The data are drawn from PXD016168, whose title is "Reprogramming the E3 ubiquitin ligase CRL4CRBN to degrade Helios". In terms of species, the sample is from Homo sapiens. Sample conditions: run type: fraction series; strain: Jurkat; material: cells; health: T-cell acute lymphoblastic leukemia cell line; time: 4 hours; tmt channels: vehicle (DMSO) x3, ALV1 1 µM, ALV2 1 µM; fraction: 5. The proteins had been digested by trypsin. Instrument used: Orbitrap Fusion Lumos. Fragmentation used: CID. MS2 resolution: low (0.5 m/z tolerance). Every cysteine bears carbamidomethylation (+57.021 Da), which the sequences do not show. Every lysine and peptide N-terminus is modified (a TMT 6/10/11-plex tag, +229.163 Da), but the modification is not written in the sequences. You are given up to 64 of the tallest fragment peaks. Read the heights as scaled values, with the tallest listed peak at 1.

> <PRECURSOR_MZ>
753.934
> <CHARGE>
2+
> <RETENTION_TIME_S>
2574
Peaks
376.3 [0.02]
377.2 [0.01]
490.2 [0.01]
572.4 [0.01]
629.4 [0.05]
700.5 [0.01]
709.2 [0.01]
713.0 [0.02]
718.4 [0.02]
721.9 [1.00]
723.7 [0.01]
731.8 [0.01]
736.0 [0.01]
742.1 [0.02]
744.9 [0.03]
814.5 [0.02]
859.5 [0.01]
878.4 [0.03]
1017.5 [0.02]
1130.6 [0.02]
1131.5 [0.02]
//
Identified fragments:
- 629.4: y4+
- 878.4: b6+
- 744.9: precursor-H2O++
- 1017.5: y8+
- 376.3: y1+
- 572.4: y3+
Proposed peptide: M(+15.99)ISATEGPVK [fairly high]
Calculated monoisotopic mass: 1505.8529 Da; Share of listed intensity explained: 12%; Cleavages seen: 4 of 9; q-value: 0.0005; Protein's organism: Homo sapiens; Measured neutral mass: 1505.853 Da